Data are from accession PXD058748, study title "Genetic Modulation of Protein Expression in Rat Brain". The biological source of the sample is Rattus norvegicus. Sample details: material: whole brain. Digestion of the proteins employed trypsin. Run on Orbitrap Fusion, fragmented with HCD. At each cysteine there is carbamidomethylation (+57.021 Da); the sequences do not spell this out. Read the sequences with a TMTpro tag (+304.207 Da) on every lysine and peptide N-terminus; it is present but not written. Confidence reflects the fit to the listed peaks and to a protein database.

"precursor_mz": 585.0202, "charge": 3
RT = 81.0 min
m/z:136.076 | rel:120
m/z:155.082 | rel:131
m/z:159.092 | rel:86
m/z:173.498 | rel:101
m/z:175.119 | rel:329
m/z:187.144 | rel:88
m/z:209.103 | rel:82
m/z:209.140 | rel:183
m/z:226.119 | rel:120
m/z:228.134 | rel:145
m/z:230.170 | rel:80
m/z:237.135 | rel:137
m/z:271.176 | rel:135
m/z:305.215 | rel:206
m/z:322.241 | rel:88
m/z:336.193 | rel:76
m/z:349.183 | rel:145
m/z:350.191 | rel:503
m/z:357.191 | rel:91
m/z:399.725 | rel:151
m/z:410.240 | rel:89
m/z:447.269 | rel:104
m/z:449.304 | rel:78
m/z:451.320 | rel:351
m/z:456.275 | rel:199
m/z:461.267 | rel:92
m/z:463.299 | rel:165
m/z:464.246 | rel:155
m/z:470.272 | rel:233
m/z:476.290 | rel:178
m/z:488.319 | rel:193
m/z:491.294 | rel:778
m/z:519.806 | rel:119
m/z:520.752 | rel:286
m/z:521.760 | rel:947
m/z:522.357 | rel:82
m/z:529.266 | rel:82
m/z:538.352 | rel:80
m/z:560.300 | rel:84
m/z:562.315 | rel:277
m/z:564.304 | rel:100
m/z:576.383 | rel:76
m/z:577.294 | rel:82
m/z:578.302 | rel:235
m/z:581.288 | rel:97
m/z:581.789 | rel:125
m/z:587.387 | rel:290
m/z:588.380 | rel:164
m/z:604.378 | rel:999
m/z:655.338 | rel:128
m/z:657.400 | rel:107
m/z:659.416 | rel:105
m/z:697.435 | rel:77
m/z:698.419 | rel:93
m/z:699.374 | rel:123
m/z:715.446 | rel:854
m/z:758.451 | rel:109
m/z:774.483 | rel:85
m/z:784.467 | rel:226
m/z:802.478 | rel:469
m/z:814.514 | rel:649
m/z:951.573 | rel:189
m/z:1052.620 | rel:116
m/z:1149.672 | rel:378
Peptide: WLPTHVQVTVLR (0.99)
Monoisotopic mass: 1752.0371 Da | Explained intensity: 56% | Bonds covered: 9 of 11 | Protein's organism: Rattus norvegicus
What each peak is: b2 604.378, y6 715.446, b1 491.294, y7 814.514, b4 802.478, y10 1149.672, y1 175.119, y5 587.387, b5++ 470.272, b4-H2O 784.467, intact tag 305.215, y4 488.319, y8 951.573, internal HV-CO 209.140, y8++ 476.290, a1 463.299, internal VQ 228.134, internal HV 237.135, y2-NH3 271.176, b6++ 519.806, y9 1052.620, y6-NH3 698.419, b5-H2O++ 461.267, immonium W 159.092, a4 774.483, y6-H2O 697.435, a2 576.383